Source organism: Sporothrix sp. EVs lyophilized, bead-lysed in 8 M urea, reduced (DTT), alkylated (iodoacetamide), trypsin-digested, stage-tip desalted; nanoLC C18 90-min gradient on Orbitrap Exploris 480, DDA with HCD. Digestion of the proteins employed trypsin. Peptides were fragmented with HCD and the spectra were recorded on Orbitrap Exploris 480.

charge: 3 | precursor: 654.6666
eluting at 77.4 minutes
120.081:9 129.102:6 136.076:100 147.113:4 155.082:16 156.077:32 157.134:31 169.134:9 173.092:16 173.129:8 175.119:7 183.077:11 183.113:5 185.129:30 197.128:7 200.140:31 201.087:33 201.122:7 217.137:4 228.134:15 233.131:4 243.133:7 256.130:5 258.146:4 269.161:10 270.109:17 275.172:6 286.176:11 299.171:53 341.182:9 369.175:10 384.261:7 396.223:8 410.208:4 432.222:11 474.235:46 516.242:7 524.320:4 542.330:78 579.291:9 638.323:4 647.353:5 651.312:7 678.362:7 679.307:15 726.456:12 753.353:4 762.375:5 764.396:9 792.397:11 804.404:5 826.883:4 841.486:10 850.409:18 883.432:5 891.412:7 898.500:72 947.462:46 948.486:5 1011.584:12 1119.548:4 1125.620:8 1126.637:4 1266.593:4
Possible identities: {"TGPVIEVFDIEDSQEKR": "fairly high"}
Mods: none; Monoisotopic mass: 1960.9742 Da; Error: +1.9 ppm; Backbone bonds with an ion: 8 of 16; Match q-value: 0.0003; Residues the ladder does not order: T1-P3, I5-V7, D9-I10, S13-K16
Peaks accounted for:
m/z 120.081: imm(F)
m/z 175.119: y1
m/z 228.134: a3
m/z 256.130: b3
m/z 647.353: y5
m/z 762.375: y6
m/z 804.404: y13++
m/z 891.412: y7
m/z 1119.548: y9
m/z 1266.593: y10